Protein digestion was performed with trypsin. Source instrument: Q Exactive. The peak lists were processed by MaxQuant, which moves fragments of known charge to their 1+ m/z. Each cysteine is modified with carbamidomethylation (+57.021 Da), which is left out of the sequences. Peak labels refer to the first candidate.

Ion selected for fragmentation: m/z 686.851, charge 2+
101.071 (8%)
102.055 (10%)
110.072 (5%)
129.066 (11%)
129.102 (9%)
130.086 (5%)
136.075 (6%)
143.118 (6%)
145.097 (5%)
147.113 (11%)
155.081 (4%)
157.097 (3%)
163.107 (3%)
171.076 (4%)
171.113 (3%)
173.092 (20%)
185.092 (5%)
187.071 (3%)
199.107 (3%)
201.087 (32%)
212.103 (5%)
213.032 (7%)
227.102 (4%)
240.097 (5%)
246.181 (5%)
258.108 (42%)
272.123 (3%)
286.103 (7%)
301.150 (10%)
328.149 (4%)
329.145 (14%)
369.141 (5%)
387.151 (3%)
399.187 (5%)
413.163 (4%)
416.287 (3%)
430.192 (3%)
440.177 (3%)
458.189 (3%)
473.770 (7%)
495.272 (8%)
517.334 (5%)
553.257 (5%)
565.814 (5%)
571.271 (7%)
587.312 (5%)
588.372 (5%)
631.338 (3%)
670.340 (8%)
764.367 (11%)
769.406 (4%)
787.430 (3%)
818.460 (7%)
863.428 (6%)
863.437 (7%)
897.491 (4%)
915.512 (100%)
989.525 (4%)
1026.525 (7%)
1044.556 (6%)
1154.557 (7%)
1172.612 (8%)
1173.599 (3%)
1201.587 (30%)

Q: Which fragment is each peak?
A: int(GA-28) (101.071), immonium E (102.055), int(GA) (129.066), y1-18 (129.102), y1-17 (130.086), int(AV-28) (143.118), y1 (147.113), int(AV) (171.113), a2 (173.092), int(EG) (187.071), int(PT) (199.107), b2 (201.087), int(EP) (227.102), b3-18 (240.097), y2 (246.181), b3 (258.108), a4 (301.150), int(EPT) (328.149), b4 (329.145), int(EGAE) (387.151), int(AEPT) (399.187), y4 (416.287), a5 (430.192), b5-18 (440.177), b5 (458.189), y5 (517.334), int(PTEATA) (571.271), y6 (588.372), y8 (818.460), y9 (915.512), y10 (1044.556), y12 (1172.612)

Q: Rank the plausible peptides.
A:
* AEGAEPTEATAVVK	very strong

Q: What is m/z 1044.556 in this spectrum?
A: m/z 1044.556 represents y10, namely the last 10 residues (EPTEATAVVK), charge 1+.

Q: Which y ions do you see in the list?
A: y1, y2, y4, y5, y6, y8, y9, y10 and y12.

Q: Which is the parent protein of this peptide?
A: Apolipoprotein B-100 (apoba, A0A8N7T7N7), residues 1019 to 1032.